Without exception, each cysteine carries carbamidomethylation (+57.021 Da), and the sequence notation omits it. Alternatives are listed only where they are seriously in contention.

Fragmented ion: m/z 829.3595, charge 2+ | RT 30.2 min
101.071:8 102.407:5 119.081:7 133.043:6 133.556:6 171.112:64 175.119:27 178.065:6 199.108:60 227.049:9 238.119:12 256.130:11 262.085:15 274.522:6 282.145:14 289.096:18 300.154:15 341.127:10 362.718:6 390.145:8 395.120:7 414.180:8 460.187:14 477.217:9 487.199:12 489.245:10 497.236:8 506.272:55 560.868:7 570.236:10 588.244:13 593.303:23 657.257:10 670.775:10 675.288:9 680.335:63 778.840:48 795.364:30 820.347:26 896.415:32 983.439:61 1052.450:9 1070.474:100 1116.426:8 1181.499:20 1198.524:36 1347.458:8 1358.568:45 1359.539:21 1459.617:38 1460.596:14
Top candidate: TPTCQSSTDSSPYAR
Estimated confidence: near certain
Modifications: only the fixed ones
Error: -0.3 ppm
Explained intensity: 84%
Protein match: Kinesin-like protein KIF20A (Kif20a, P97329)
Organism: Mus musculus
Residues whose order the peaks leave open: P12-A14
Peaks accounted for: 175.12 (y1) | 506.27 (y4) | 593.30 (y5) | 680.34 (y6) | 795.36 (y7) | 896.42 (y8) | 983.44 (y9) | 1070.47 (y10) | 1198.52 (y11) | 1358.57 (y12) | 1459.62 (y13) | 778.84 (y14²⁺) | 199.11 (b2) | 300.15 (b3) | 460.19 (b4) | 588.24 (b5) | 489.25 (y4-NH3) | 1052.45 (y10-H2O) | 1181.50 (y11-NH3) | 670.78 (y12-H2O²⁺) | 282.15 (b3-H2O) | 570.24 (b5-H2O) | 657.26 (b6-H2O) | 171.11 (a2) | 820.35 (p-H2O²⁺) | 262.09 (internal TC) | 289.10 (internal CQ) | 390.15 (internal TCQ) | 487.20 (internal PTCQ) | 101.07 (imm(Q)) | 133.04 (imm(C(cam)))

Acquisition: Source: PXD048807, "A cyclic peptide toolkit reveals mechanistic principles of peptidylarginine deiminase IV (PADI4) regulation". The sample was prepared from Mus musculus. Experimental condition: strain: E14 mouse embryonic stem cells; material: cell lysate; genotype: stable expression of human PADI4; extract: cyclic peptide pull-down. Enzymatic digestion was performed using trypsin. Fragmentation was carried out by HCD, with Q Exactive as the instrument.